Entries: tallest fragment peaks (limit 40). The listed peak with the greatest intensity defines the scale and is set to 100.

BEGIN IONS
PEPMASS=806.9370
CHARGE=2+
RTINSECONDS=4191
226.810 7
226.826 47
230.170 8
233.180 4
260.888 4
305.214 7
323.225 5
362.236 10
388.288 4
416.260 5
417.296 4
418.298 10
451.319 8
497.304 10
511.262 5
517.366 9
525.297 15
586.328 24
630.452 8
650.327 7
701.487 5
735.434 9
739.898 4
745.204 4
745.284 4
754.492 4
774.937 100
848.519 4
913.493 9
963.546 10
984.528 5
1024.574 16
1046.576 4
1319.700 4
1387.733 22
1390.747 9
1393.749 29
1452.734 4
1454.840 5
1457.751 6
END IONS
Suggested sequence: [+304.2071]-GYPLLDM[+15.9949]SAGLR
Conf.: 99%
Other possibilities: nothing close
Modifications: a TMTpro tag on the N-terminus and oxidation on M7; Backbone bonds with an ion: 6 of 11; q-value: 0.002; Source protein: Hypothetical abductin-like protein (Bd0834, Q6MPL5); Species: Bdellovibrio bacteriovorus; Stretches of unproven order: P3-L4, M7-S8, A9-R12
Fragment annotation: 305.214 -> intact tag, 362.236 -> b1, 416.260 -> y4, 497.304 -> a2, 525.297 -> b2, 586.328 -> y6-CH4SO, 650.327 -> y6, 735.434 -> b4, 774.937 -> precursor-CH4SO++, 848.519 -> b5, 963.546 -> b6, 1024.574 -> y10-CH4SO, 1046.576 -> b7-CH4SO

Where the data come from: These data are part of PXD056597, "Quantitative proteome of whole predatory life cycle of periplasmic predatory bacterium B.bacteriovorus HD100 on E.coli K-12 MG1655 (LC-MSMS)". Organism: Bdellovibrio bacteriovorus HD100. The sample: strain: HD100 and K-12 MG1655; material: cell pellet; genotype: wild type; medium: Ca/HEPES buffer. The protein sample was treated with trypsin for digestion. Instrument = Orbitrap Fusion Lumos.